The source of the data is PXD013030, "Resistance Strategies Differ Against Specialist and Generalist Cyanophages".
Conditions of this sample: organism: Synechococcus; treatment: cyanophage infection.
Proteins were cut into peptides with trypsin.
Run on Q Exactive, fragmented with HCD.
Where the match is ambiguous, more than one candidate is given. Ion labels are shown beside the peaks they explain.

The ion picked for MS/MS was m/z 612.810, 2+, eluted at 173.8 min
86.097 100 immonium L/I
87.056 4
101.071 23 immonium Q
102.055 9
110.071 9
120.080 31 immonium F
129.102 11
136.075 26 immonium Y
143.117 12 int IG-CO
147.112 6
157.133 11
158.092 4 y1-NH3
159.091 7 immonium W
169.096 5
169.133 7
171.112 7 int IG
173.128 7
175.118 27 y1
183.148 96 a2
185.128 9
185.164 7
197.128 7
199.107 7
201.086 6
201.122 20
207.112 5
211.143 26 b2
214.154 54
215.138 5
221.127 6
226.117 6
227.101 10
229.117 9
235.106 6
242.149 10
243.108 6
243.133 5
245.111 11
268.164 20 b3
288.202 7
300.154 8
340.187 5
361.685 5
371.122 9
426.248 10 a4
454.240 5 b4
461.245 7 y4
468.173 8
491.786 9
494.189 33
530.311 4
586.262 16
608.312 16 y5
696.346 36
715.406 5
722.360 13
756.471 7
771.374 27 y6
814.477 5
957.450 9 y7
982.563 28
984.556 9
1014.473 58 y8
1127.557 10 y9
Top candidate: PIGWYFTQGR 0.99
Modifications: none
Elemental formula: C59H81N15O14
Cleavages seen: 7 of 9
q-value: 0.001
Observed mass: 1223.605 Da